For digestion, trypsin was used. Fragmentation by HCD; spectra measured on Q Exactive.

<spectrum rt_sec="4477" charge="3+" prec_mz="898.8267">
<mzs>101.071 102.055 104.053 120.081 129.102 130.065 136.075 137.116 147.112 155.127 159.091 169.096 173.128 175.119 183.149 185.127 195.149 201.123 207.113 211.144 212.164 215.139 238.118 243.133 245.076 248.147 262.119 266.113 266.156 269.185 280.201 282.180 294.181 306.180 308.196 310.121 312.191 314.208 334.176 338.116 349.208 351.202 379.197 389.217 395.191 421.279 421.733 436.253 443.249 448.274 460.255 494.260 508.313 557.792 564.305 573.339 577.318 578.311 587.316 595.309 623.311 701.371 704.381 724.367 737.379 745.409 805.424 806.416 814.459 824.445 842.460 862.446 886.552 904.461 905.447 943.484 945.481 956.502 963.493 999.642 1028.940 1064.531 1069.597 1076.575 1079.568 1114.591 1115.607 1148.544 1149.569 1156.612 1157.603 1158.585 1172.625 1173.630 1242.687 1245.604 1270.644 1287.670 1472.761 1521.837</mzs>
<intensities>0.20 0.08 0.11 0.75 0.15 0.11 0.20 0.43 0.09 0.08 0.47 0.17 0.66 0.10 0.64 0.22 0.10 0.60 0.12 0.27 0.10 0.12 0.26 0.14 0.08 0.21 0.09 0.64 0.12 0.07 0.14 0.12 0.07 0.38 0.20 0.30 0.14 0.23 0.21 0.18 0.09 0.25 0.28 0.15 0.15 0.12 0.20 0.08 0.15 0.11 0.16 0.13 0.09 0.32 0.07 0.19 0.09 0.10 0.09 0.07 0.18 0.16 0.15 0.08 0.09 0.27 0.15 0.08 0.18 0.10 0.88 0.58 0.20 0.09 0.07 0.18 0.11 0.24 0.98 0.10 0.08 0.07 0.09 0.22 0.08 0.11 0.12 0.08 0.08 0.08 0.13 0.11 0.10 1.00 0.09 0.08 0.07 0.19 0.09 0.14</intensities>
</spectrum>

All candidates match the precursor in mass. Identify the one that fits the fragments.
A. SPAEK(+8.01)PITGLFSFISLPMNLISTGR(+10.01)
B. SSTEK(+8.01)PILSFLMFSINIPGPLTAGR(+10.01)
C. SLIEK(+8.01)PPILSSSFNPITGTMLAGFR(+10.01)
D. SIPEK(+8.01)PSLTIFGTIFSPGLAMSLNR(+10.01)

Result: C, SLIEK(+8.01)PPILSSSFNPITGTMLAGFR(+10.01). Matched b and y ions per candidate: 2 for A, 2 for B, 18 for C and 5 for D.

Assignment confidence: 99%
Peak annotations:
1173.630: y11
963.493: y9
120.081: F immonium
173.128: a2
201.123: b2
862.446: y8
314.208: b3
1076.575: y10
185.127: y1
308.196: internal PPI
886.552: b8
1287.670: y12
573.339: y5
460.255: y4
443.249: b4
805.424: y7
389.217: y3
704.381: y6
312.191: internal PIT
1521.837: b14
421.279: internal PPIL
945.481: y9-H2O
104.053: M immonium
578.311: y11-H2O^2+
999.642: b9
587.316: y11^2+
508.313: internal PPILS
102.055: E immonium
1156.612: y11-NH3
1270.644: y12-NH3
294.181: internal PIT-H2O